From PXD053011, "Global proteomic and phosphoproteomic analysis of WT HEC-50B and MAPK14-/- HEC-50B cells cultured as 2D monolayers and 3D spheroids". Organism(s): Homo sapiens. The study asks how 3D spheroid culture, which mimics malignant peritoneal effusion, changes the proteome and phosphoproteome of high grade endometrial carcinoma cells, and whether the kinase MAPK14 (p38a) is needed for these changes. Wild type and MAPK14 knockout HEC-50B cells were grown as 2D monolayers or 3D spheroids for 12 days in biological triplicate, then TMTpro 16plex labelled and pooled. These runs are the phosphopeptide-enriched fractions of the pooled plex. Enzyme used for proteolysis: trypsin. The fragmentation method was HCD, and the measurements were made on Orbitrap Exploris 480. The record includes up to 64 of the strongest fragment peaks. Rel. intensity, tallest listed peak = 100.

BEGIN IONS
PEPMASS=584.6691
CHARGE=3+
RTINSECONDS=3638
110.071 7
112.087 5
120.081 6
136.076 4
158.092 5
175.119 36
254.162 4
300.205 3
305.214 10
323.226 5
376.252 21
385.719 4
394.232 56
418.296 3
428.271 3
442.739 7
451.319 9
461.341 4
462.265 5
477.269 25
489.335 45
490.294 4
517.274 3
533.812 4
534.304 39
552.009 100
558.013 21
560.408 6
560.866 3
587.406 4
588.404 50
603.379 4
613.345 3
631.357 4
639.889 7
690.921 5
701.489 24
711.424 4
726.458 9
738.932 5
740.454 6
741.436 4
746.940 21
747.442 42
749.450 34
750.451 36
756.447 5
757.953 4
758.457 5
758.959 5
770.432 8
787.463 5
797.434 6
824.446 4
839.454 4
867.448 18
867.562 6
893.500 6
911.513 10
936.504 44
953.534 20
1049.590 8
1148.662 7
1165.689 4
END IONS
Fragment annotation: 175.119 [y1 +R], 534.304 [y4 +PYV], 787.463 [y6 +PR], 394.232 [y6 2+], 376.252 [b1 +(+304.21)-A], 489.335 [b2 +L], 588.404 [b3 +V], 701.489 [b4 +L], 158.092 [y1-NH3], 517.274 [y4-NH3], 770.432 [y6-NH3], 385.719 [y6-NH3 2+], 953.534 [y8-H3PO4], 477.269 [y8-H3PO4 2+], 533.812 [y9-H3PO4 2+], 1165.689 [y10-H3PO4], 639.889 [y11-H3PO4 2+], 867.562 [b6-H3PO4], 560.866 [b8-H3PO4 2+], 690.921 [b10-H3PO4 2+], 740.454 [b11-H3PO4 2+], 461.341 [a2], 560.408 [a3], 552.009 [p-H3PO4 3+], 254.162 [internal PR], 613.345 [internal PRPYV], 112.087 [Imm-R-NH3], 136.076 [Imm-Y], 305.214 [intact tag]
Candidates:
- (+304.21)-ALVLPS(+79.97)PRPYVR, probability 0.99
Elemental formula: C72[13C]7H132N19[15N]2O21P
Precursor mass error: +2.0 ppm
Cleavages seen: 7 of 11
Source protein: DNA ligase 1 (LIG1, P18858)
Position in protein: 814-825
Species: Homo sapiens
Residues whose order the peaks leave open: P5-S6, P7-R8, P9-V11